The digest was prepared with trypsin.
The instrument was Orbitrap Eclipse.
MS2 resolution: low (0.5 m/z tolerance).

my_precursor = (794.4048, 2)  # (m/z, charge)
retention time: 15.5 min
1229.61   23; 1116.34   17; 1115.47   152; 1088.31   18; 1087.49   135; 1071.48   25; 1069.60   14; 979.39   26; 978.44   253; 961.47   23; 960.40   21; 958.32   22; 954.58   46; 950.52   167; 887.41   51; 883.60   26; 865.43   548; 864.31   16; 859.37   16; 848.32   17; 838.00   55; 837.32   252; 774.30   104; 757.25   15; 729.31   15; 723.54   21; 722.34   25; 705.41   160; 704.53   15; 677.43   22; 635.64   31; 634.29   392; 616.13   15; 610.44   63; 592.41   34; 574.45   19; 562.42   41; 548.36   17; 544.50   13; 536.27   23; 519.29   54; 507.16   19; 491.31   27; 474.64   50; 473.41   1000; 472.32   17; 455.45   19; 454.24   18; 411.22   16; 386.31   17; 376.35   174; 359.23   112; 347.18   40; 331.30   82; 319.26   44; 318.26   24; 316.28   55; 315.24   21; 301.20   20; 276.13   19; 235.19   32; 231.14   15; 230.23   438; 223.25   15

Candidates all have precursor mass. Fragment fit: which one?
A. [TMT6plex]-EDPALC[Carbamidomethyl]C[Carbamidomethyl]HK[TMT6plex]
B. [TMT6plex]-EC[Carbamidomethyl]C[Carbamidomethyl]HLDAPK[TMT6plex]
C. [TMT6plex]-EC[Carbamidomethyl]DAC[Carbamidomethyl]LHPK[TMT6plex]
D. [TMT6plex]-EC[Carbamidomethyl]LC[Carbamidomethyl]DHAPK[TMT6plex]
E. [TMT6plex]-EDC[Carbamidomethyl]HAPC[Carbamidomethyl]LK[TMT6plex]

Candidate C: [TMT6plex]-EC[Carbamidomethyl]DAC[Carbamidomethyl]LHPK[TMT6plex]. Totals of matched b and y ions: 5 for A, 10 for B, 15 for C, 8 for D and 7 for E.

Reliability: very high
Fragment matches:
331.30	a1
359.23	b1
376.35	y1
473.41	y2
491.31	a2
519.29	b2
592.41	y3-H2O
610.44	y3
634.29	b3
677.43	a4
705.41	b4
837.32	a5
865.43	b5
883.60	y5
950.52	a6
954.58	y6
960.40	b6-H2O
961.47	b6-NH3
978.44	b6
979.39	b6+i
1087.49	a7
1115.47	b7
1116.34	b7+i
1229.61	y8